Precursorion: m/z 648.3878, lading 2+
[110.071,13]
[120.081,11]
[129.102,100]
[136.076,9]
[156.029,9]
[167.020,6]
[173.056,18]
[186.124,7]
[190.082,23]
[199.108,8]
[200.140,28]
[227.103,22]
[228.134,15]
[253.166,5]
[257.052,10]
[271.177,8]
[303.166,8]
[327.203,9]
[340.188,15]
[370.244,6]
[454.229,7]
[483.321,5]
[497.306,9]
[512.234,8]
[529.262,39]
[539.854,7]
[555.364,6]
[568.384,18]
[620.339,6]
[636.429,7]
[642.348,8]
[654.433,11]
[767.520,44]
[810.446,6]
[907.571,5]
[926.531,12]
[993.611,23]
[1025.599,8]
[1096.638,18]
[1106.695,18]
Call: AKAVGKVIPELNG (50%) / AKAVGKVLPELNG (50%)
The sequence fits with Ile and with Leu.
Observed mass: 1294.761 Da
Fragment annotation, assuming the first: 190.082 y2, 303.166 y3, 529.262 y5, 642.348 y6, 926.531 y9, 1025.599 y10, 1096.638 y11, 200.140 b2, 271.177 b3, 370.244 b4, 555.364 b6, 654.433 b7, 767.520 b8, 993.611 b10, 497.306 b10^2, 1106.695 b11, 173.056 y2-NH3, 512.234 y5-NH3, 253.166 b3-H2O, 186.124 int GK, 199.108 int PE-CO, 227.103 int PE, 228.134 int LN, 340.188 int IPE, 454.229 int PELN

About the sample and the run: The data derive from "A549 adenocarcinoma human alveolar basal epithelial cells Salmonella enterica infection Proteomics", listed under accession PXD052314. Organisms in this study: Escherichia coli and Homo sapiens. Conditions of this sample: strain: A549; material: cells. Digestion: none; peptides measured without protease treatment. The instrument in this experiment was Orbitrap Exploris 480; ions were fragmented by HCD.